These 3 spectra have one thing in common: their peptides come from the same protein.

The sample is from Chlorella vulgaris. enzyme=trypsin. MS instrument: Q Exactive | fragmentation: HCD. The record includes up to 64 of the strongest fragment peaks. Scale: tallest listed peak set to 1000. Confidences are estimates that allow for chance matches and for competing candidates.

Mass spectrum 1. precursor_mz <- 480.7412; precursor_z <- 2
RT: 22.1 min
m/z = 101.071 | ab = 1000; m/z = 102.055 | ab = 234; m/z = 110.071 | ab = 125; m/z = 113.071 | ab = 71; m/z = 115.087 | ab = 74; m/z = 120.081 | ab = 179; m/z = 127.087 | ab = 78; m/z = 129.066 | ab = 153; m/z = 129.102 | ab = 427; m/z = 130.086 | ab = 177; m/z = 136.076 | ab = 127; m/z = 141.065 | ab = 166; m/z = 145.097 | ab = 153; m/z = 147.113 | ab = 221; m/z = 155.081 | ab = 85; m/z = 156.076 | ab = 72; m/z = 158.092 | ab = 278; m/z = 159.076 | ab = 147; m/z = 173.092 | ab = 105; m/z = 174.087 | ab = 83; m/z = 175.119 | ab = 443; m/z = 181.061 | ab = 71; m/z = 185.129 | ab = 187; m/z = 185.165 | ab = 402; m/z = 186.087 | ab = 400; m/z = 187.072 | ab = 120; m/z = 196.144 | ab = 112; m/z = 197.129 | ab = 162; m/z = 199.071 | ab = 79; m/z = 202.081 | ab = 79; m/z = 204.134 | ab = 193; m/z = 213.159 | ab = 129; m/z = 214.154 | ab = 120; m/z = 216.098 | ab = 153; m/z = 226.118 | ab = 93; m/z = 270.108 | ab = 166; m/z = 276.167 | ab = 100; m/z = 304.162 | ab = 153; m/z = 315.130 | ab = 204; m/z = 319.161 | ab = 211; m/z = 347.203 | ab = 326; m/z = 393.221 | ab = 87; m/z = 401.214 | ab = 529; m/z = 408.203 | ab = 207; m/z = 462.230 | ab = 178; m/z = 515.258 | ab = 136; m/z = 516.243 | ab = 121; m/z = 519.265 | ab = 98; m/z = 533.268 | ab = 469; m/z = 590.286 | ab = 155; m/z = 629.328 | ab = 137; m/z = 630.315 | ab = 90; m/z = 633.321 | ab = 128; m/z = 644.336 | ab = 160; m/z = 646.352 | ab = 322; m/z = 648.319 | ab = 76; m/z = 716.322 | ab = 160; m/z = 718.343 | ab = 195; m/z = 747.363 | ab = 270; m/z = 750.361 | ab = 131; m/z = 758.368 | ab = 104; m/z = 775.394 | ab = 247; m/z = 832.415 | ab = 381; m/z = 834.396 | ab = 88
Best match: [Carbamidomethyl]-AGELADATR
Certainty: fairly confident
Matched peaks:
101.071	a1
533.268	y5
175.119	y1
186.087	b2
832.415	y8
347.203	y3
646.352	y6
158.092	a2
775.394	y7
102.055	imm(E)
315.130	b3
185.129	LA internal
462.230	y4
129.066	b1
145.097	AT-CO internal
159.076	GE-CO internal
629.328	y6-NH3
515.258	y5-H2O
516.243	y5-NH3
187.072	GE internal
173.092	AT internal
758.368	y7-NH3
276.167	y2
155.081	AT-H2O internal

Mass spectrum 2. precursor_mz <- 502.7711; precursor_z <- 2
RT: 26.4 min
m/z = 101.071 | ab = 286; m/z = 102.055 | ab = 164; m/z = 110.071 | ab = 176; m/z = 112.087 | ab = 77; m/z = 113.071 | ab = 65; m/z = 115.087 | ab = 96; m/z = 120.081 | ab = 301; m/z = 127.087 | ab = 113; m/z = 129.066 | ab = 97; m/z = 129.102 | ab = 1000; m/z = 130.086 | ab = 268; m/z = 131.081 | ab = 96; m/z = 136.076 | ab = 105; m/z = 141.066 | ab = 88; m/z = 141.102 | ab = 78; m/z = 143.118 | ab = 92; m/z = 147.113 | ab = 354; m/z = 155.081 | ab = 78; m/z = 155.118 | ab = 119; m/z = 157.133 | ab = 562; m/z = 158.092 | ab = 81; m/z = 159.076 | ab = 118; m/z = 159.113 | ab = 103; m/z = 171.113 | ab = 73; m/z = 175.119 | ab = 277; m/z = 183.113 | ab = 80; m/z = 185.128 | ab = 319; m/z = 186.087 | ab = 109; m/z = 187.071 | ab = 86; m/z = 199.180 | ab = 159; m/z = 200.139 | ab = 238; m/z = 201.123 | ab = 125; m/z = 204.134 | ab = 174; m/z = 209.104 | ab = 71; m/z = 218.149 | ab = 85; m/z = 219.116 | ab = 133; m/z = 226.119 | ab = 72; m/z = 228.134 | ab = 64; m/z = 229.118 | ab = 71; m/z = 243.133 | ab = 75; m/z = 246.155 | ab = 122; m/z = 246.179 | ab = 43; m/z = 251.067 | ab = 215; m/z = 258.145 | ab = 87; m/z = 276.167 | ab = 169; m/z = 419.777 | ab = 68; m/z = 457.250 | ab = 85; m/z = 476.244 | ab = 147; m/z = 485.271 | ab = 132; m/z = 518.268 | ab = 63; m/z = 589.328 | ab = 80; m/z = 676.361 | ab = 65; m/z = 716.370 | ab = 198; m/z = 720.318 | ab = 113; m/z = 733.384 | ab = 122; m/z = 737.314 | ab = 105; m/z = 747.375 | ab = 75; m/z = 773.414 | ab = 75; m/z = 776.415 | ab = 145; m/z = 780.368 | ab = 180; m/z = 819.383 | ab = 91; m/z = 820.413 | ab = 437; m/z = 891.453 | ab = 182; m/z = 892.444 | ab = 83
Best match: LASGSLAETR
Certainty: confident
Matched peaks:
157.133	a2
820.413	y8
185.128	b2
175.119	y1
891.453	y9
276.167	y2
102.055	imm(E)
476.244	y4
733.384	y7
258.145	GSL internal
158.092	y1-NH3
589.328	y5
112.087	imm(R-NH3)
676.361	y6

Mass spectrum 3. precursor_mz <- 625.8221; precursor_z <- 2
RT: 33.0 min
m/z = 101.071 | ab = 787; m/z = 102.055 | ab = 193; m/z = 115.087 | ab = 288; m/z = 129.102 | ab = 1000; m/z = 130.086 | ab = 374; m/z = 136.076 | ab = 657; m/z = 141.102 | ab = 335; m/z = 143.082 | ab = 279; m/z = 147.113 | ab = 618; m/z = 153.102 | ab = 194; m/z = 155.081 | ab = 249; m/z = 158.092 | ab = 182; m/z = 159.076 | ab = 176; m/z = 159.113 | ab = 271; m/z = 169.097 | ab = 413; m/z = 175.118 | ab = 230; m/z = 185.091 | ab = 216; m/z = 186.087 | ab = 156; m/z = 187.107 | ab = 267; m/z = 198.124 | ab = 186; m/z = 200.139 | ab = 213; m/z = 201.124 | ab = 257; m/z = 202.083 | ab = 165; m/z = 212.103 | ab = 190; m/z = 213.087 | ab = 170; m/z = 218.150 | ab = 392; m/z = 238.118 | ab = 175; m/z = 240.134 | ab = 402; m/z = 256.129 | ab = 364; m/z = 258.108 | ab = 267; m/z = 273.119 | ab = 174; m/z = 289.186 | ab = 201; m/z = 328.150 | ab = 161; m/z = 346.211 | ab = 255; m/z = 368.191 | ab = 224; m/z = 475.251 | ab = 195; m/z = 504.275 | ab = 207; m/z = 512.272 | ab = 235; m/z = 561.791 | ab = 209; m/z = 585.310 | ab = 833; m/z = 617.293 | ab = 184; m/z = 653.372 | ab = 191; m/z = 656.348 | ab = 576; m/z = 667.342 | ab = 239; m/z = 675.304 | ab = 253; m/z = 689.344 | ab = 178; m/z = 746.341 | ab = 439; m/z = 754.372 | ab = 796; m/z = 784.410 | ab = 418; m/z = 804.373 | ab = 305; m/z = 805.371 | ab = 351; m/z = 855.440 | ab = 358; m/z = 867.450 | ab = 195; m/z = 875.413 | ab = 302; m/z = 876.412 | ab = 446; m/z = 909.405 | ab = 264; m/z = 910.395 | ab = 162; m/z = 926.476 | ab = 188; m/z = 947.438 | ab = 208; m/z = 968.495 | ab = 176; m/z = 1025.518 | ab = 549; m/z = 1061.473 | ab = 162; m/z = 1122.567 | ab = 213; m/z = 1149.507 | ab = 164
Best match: [Carbamidomethyl]-APGTISYSQAAK
Certainty: fairly confident
Matched peaks:
129.102	y1-H2O
754.372	y7
101.071	a1
136.076	imm(Y)
147.113	y1
1025.518	y10
218.150	y2
130.086	y1-NH3
256.129	PGT internal
201.124	y2-NH3
667.342	y6
1122.567	y11
200.139	y2-H2O
561.791	y11++
504.275	y5
289.186	y3
867.450	y8
198.124	a2
968.495	y9
238.118	PGT-H2O internal

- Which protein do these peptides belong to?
  Uncharacterized protein (D9Q98_008180, A0A9D4YSZ8).

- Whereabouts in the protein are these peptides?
  APGTISYSQAAK (80-91), AGELADATR (210-218), LASGSLAETR (713-722).

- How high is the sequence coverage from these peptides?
  4% of the sequence (31 out of 764 residues).